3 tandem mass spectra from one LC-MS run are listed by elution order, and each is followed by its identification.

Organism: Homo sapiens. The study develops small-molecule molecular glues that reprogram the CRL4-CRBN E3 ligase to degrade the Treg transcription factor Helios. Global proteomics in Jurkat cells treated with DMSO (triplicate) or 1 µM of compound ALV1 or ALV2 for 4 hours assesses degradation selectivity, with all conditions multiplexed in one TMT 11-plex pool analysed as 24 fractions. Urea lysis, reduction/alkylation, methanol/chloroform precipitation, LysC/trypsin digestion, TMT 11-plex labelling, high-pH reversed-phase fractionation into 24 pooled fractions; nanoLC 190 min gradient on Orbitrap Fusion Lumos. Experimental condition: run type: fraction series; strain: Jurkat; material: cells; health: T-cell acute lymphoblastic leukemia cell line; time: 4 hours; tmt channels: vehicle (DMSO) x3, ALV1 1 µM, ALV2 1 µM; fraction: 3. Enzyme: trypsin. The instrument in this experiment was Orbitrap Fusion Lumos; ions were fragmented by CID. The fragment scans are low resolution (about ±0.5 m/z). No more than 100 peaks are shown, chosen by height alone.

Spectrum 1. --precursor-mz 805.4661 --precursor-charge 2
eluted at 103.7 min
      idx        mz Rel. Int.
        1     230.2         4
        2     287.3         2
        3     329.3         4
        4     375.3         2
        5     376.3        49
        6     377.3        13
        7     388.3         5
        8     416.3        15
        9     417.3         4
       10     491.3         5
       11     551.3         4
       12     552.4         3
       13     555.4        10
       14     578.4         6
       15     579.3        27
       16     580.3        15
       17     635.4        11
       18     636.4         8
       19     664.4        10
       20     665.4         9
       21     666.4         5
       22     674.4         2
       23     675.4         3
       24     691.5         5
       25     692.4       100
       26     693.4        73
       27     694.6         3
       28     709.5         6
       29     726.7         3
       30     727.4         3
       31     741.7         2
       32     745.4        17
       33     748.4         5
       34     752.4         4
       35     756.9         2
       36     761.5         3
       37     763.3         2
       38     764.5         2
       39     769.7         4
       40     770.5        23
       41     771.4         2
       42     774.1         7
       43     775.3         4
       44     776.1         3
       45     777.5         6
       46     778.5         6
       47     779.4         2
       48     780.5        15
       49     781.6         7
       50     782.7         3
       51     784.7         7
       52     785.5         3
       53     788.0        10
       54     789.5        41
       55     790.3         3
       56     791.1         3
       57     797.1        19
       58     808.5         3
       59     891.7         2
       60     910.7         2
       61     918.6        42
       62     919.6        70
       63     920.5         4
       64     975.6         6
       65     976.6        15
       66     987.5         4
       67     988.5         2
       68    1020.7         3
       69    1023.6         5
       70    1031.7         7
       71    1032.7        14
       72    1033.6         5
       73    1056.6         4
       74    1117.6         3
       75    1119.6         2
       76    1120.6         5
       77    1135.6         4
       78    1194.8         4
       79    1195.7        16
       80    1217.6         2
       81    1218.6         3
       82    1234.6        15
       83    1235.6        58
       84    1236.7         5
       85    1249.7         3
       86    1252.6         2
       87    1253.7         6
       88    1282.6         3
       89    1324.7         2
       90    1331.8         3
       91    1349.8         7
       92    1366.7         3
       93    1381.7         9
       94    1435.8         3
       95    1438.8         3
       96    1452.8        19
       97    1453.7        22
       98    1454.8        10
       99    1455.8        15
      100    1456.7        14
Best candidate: [+229.1629]-GEYILLGGSDK[+229.1629] (very high, 99%)
Precursor mass error: +3.0 ppm
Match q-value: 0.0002
Fragment assignments: 287.3 = b1 | 376.3 = y1 | 377.3 = y1 isotope | 388.3 = a2 | 416.3 = b2 | 417.3 = b2 isotope | 491.3 = y2 | 551.3 = a3 | 578.4 = y3 | 579.3 = b3 | 635.4 = y4 | 664.4 = a4 | 692.4 = y5 or b4 | 777.5 = a5 | 918.6 = y7 | 975.6 = b7 | 1031.7 = y8 | 1032.7 = b8 | 1033.6 = b8 isotope | 1119.6 = b9 | 1194.8 = y9 | 1234.6 = b10

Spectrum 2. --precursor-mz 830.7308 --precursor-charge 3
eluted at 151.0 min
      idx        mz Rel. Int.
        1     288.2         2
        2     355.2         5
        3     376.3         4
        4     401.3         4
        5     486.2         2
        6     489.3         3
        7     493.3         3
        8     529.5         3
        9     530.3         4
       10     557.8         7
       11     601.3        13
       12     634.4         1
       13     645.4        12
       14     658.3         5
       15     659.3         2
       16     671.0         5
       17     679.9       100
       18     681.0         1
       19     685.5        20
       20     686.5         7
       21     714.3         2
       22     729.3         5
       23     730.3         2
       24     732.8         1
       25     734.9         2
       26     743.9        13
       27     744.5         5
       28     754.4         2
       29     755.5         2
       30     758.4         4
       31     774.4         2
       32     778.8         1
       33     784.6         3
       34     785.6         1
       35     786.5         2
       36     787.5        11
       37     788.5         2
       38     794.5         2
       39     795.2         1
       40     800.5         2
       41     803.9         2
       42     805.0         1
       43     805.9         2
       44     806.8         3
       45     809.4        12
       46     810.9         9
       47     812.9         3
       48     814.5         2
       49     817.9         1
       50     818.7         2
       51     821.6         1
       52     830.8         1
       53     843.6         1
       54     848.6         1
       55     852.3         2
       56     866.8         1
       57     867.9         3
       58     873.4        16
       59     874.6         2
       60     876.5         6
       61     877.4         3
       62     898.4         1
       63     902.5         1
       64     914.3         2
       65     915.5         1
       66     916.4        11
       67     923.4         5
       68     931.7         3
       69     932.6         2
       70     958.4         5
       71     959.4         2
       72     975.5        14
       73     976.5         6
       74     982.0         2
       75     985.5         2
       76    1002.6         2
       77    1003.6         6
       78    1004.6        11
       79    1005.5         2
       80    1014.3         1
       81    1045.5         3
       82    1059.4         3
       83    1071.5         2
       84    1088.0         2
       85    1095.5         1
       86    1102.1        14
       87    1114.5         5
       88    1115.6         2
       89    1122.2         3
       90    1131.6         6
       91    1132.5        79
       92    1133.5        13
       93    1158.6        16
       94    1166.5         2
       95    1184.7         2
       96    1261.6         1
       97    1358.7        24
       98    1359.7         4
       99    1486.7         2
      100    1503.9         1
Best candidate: [+229.1629]-ELEGEESEPQEMDIDEILR (very high, 99%)
Precursor mass error: +0.9 ppm
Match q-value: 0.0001
Fragment assignments: 401.3 = y3 | 530.3 = y4 | 601.3 = b3 | 645.4 = y5 | 658.3 = b4 | 659.3 = b4 isotope | 679.9 = y11++ | 743.9 = b11++ | 744.5 = y12++ | 758.4 = y6 | 787.5 = b5 | 788.5 = b5 isotope | 800.5 = b12-H2O++ | 809.4 = b12++ | 852.3 = y14++ | 873.4 = y7 | 874.6 = y7 isotope | 916.4 = b6 | 923.4 = b14++ | 975.5 = a7 | 985.5 = b7-H2O | 1003.6 = b7 | 1004.6 = y8 | 1005.5 = y8 isotope | 1045.5 = b16++ | 1102.1 = b17++ | 1114.5 = b8-H2O | 1115.6 = b8-H2O isotope | 1132.5 = b8 | 1158.6 = b18++ | 1261.6 = y10 | 1358.7 = y11 | 1359.7 = y11 isotope | 1486.7 = b11

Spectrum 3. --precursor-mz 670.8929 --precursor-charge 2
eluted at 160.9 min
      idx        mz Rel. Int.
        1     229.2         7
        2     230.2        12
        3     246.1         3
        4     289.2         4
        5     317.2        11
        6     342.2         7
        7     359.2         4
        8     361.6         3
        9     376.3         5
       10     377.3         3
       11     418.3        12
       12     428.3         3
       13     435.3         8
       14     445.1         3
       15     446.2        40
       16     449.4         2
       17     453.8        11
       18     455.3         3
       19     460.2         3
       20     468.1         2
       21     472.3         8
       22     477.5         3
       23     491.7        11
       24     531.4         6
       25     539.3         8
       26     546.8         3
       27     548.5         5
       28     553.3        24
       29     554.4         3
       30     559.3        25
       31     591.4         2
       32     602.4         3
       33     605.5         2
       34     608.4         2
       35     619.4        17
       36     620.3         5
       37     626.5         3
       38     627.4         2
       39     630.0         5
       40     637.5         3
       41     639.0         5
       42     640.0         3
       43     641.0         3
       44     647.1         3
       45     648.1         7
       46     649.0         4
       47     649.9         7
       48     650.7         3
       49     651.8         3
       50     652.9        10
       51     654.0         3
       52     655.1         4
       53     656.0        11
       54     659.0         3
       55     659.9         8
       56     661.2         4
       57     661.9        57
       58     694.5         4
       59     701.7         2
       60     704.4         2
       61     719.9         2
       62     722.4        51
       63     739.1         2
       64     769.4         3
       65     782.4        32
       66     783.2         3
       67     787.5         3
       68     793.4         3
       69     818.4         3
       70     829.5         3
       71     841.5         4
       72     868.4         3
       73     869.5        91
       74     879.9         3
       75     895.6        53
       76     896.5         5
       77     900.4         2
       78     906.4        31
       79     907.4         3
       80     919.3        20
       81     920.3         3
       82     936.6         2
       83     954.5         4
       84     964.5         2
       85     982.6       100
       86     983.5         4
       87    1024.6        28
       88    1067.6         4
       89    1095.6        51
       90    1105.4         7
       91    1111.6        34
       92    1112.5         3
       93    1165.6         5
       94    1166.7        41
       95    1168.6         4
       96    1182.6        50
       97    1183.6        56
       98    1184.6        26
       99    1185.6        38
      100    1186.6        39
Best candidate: [+229.1629]-SELYFLIAR (very high, 99%)
Precursor mass error: +0.7 ppm
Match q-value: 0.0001
Fragment assignments: 229.2 = y2-NH3 | 246.1 = y2 | 289.2 = a1 | 317.2 = b1 | 342.2 = y3-NH3 | 359.2 = y3 | 418.3 = a2 | 428.3 = b2-H2O | 446.2 = b2 | 455.3 = y4-NH3 | 472.3 = y4 | 531.4 = a3 | 559.3 = b3 | 619.4 = y5 | 620.3 = y5 isotope | 661.9 = p-H2O++ | 694.5 = a4 | 704.4 = b4-H2O | 722.4 = b4 | 782.4 = y6 | 841.5 = a5 | 869.5 = b5 | 895.6 = y7 | 896.5 = y7 isotope | 964.5 = b6-H2O | 982.6 = b6 | 983.5 = b6 isotope | 1024.6 = y8 | 1095.6 = b7 | 1166.7 = b8